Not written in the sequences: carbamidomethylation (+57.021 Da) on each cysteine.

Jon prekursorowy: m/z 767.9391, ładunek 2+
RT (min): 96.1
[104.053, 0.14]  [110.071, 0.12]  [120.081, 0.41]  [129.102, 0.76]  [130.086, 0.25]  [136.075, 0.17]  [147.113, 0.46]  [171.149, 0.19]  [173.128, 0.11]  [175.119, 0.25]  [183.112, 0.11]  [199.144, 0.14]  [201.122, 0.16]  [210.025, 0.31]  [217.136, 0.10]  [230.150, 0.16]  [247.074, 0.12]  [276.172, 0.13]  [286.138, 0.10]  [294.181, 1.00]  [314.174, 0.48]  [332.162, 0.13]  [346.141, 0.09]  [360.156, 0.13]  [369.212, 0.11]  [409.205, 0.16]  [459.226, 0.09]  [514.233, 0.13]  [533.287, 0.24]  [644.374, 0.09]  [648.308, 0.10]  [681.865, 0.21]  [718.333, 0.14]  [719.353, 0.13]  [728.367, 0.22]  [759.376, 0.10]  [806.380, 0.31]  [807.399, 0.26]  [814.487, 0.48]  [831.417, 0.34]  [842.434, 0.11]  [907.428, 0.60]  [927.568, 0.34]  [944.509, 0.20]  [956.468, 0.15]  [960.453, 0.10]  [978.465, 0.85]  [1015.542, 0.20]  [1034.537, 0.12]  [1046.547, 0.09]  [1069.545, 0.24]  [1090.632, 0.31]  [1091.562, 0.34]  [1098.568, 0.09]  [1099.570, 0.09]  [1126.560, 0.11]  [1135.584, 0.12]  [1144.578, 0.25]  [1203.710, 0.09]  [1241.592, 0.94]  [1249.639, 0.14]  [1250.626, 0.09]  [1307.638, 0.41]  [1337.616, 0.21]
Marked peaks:
- y1 +K, 147.113
- y5, 644.374
- y7 +GL, 814.487
- y8 +L, 927.568
- y9 +Y, 1090.632
- y10 +L, 1203.710
- b2 +VT, 201.122
- b3 +M, 332.162
- y1-H2O, 129.102
- y1-NH3, 130.086
- b2-H2O, 183.112
- a2, 173.128
- Imm-M, 104.053
- Imm-Y, 136.075
Candidates, best first:
1. VTMLYLGLNNIRK (prob. 99%)
PTMs: none
Chemical formula: C69H119N19O18S
Share of listed intensity explained: 24%
Bonds covered: 7 of 12
From protein: Aspartate--tRNA ligase, cytoplasmic (DPMN_074193, A0A9D3YEV3)
Location: 501-513
Residues whose order the peaks leave open: V1-T2, G7-L8, N9-R12
Apparently also in the isolation window: VVDMLATSADVVCR, 2+, precursor 768.38. Ions: y1 175.119, b2 199.144, y4 533.287, y5 648.308, y7 806.380, y8 907.428, y9 978.465, y12 1337.616

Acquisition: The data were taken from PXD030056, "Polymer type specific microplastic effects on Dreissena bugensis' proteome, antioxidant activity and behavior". Species of origin: Dreissena rostriformis bugensis. Recorded for this sample: material: digestive gland. Proteolysis was carried out with trypsin. Recorded on Q Exactive HF-X.